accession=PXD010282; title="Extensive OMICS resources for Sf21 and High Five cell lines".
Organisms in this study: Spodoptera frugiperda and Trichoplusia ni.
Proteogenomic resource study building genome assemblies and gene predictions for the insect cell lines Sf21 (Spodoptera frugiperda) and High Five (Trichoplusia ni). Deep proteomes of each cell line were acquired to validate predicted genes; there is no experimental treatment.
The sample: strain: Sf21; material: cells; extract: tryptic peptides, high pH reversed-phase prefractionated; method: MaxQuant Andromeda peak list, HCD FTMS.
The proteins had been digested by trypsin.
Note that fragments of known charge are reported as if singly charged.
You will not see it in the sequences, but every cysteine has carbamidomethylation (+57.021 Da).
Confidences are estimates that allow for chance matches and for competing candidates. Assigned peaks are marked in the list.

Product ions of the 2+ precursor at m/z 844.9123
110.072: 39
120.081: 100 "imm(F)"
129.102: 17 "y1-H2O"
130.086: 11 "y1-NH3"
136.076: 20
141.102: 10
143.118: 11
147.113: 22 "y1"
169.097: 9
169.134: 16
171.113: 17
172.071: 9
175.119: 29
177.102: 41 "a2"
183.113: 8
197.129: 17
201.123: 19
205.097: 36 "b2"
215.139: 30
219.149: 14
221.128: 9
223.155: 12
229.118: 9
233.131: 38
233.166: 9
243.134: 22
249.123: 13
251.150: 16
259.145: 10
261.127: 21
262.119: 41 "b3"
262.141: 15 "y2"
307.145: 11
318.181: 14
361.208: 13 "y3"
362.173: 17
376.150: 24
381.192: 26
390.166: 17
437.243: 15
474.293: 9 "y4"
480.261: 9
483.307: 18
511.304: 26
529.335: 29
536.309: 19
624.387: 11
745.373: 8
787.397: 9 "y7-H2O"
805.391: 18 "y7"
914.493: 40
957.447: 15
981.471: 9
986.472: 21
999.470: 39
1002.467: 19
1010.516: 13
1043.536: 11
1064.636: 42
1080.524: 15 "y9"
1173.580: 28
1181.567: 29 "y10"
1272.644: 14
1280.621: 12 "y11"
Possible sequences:
- GFGFVTFQSEDIVDK | very strong, 99%
Molecular formula: C78H113N17O25 | Matched intensity: 30% | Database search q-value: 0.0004 | Precursor neutral mass: 1687.810 Da | Order not fixed by the main ion series: G1-F2, F7-Q8, S9-D11